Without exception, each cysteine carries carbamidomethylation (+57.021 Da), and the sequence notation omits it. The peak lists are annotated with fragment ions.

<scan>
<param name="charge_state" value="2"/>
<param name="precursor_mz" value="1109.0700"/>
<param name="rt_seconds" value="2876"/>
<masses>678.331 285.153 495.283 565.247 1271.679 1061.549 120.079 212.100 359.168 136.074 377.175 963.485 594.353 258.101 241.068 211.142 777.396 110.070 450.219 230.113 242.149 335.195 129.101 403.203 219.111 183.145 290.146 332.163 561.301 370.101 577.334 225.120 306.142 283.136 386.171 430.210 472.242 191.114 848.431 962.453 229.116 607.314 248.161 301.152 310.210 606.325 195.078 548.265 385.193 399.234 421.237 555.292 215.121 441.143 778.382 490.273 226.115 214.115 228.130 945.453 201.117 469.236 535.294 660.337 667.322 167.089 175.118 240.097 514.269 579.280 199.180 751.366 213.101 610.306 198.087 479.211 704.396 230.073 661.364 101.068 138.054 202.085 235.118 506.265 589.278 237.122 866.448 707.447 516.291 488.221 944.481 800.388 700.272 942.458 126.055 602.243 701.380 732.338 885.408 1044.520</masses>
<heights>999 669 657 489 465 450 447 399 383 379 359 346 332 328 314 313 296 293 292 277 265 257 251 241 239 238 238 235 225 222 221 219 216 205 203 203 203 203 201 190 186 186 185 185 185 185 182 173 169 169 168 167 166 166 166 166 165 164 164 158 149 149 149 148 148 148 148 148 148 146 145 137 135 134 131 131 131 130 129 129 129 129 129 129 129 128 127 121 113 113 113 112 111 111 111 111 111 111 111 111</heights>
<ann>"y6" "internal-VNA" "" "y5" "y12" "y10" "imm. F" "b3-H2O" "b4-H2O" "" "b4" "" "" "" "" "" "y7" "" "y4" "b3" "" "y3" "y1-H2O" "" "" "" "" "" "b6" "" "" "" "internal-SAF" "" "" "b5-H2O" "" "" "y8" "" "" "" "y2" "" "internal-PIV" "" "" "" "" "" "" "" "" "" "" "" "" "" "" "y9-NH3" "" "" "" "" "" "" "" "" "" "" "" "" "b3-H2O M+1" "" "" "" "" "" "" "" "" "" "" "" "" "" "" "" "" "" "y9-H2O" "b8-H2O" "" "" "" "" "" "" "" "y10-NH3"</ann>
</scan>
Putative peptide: ASAFALQEQPIVNAVIDDSTK
Est. probability: 99%
Theoretical neutral mass: 2216.1325 Da | Matched intensity: 36% | Cleavages seen: 12 of 20 | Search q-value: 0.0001 | Protein match: Dihydrolipoyllysine-residue succinyltransferase component of 2-oxoglutarate dehydrogenase complex, mitochondrial (DLST, G1T9T5) | Protein positions: 360-380 | Order not fixed by the main ion series: A1-A3, A5-L6, Q7-Q9, P10-I11, V12-N13, T20-K21

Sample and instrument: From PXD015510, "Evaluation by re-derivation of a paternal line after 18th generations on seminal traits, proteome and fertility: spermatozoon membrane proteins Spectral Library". The sample was prepared from Oryctolagus cuniculus cuniculus. Sample details: strain: paternal line R; material: spermatozoa. Proteins were cut into peptides with trypsin. Which instrument? TripleTOF 5600.